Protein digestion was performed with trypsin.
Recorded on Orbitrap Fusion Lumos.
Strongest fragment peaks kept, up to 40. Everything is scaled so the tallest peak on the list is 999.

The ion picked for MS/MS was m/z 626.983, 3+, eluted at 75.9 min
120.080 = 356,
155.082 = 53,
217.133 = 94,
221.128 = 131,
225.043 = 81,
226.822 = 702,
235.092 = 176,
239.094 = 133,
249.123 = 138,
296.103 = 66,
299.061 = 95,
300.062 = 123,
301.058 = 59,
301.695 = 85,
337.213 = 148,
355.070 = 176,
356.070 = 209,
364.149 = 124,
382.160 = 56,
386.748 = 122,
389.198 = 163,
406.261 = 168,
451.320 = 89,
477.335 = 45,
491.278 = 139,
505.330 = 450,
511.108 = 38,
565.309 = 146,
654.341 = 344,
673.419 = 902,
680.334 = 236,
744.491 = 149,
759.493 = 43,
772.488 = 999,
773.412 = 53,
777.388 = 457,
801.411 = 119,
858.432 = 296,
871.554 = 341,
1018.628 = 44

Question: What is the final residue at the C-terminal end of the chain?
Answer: Arginine (R)

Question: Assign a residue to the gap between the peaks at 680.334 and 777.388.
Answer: The two peaks differ by 97.054; this matches proline (P), residue mass 97.053.

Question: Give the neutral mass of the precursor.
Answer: (m/z − 1.00728) × 3 = 1877.927 Da.

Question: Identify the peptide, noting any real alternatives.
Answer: (+304.21)-GEYFGPFPN(+0.98)GYAVR
ID confidence: 99%

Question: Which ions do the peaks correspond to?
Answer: 565.309 [y5]; 680.334 [y6 +N(+0.98)]; 777.388 [y7 +P]; 389.198 [y7(2+)]; 491.278 [b2 +(+304.21)-GE]; 654.341 [b3 +Y]; 801.411 [b4 +F]; 858.432 [b5 +G]; 773.412 [a4]; 120.080 [F immonium]

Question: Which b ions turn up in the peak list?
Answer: b2, b3, b4 and b5.